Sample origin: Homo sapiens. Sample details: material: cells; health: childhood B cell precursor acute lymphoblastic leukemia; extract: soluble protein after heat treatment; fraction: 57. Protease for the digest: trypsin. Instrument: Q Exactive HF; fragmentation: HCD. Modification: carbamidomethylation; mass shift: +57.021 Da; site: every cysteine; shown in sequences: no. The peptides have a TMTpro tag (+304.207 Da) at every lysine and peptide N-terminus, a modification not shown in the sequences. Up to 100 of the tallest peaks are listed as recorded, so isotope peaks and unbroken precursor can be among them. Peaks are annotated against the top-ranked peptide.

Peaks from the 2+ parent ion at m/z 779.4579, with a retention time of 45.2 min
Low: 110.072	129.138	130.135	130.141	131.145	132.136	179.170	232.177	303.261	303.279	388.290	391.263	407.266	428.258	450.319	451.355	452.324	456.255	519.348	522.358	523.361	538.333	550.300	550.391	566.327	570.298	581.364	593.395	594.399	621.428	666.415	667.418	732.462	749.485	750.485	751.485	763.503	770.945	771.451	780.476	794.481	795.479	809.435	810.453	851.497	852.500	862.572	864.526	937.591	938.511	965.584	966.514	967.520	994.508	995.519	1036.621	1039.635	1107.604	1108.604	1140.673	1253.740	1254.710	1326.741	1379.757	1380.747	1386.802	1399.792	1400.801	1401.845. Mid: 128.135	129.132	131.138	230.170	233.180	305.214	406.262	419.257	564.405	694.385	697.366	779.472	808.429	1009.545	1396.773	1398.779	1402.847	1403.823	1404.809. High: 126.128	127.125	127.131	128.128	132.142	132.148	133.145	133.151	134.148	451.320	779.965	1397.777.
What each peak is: 126.128 tag reporter, 127.125 tag reporter, 127.131 tag reporter, 128.128 tag reporter, 128.135 tag reporter, 129.132 tag reporter, 129.138 tag reporter, 130.135 tag reporter, 130.141 tag reporter, 131.138 tag reporter, 131.145 tag reporter, 132.136 tag reporter, 132.142 tag reporter, 132.148 tag reporter, 133.145 tag reporter, 133.151 tag reporter, 134.148 tag reporter, 305.214 cleaved tag, 391.263 a1, 419.257 b1, 451.320 y1, 452.324 y1 iso1, 538.333 a2, 564.405 y2, 566.327 b2, 694.385 b3, 750.485 y3, 751.485 y3 iso1, 770.945 precursor-NH3^2, 771.451 precursor-NH3^2 iso1, 808.429 b4, 809.435 b4 iso1, 864.526 y4, 966.514 a5, 967.520 a5 iso1, 994.508 b5, 995.519 b5 iso1
Matches:
  NFQNWLK, probability 99%
Modified residues: only the fixed ones
Formula: C61[13C]14H114N14[15N]4O17
Cleavages seen: 6 of 6
Species: Homo sapiens
Precursor neutral mass: 1556.901 Da
Specificity: one end was not made by the enzyme